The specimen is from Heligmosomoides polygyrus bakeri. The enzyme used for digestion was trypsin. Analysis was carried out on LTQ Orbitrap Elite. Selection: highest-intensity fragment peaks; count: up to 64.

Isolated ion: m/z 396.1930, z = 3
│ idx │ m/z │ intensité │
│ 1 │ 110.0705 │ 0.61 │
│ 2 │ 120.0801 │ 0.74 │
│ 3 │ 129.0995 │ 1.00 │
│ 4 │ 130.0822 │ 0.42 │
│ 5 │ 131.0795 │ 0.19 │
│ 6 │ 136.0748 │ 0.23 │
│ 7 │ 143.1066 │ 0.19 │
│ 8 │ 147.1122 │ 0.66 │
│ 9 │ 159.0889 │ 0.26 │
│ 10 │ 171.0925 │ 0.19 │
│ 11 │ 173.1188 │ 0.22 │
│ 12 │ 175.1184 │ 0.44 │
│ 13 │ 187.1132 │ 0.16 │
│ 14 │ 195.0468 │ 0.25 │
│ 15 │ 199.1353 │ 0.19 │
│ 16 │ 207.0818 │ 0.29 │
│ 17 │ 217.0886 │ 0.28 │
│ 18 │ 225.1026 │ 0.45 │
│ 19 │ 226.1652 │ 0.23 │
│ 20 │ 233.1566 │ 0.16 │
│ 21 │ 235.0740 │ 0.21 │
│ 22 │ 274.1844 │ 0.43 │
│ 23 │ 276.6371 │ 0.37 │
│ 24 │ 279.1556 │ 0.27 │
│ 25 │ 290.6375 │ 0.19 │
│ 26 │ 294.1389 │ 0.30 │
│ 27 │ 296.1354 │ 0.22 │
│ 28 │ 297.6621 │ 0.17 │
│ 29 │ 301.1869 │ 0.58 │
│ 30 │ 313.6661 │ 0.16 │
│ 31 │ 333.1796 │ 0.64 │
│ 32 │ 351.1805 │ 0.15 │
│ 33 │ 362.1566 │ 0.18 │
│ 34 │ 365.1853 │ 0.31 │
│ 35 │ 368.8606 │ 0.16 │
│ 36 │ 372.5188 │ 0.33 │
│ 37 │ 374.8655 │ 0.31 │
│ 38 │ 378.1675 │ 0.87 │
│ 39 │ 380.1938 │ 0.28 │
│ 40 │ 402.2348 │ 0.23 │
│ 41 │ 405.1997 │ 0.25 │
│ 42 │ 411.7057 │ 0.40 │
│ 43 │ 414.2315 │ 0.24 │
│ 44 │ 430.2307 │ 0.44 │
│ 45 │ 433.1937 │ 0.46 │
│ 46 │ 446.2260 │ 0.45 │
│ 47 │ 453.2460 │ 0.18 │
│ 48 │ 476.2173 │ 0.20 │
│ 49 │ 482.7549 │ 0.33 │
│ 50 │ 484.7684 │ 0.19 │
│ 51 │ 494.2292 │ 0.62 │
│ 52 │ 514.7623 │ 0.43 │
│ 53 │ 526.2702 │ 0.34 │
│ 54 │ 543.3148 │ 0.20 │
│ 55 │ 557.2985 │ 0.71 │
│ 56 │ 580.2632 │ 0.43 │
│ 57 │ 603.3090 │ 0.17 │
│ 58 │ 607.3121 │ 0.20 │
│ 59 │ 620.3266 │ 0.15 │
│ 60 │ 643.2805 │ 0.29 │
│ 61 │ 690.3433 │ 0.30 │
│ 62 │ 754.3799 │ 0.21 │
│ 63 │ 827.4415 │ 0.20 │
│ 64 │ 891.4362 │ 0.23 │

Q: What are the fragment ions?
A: 147.1122 y_1 +K, 365.1853 y_3 +AM[Oxidation], 494.2292 y_4 +E, 607.3121 y_5 +I, 754.3799 y_6 +F, 891.4362 y_7 +H, 446.2260 y_7 2+, 296.1354 b_3 +ASH, 433.1937 b_4 +H, 580.2632 b_5 +F, 290.6375 b_5 2+, 301.1869 y_3-CH4SO, 430.2307 y_4-CH4SO, 476.2173 y_4-H2O, 543.3148 y_5-CH4SO, 827.4415 y_7-CH4SO, 131.0795 a_2, 405.1997 a_4, 362.1566 int. SHH, 110.0705 H immonium, 120.0801 F immonium

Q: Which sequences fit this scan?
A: ASHHFIEAM[Oxidation]K 0.99

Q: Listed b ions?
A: b3, b4 and b5.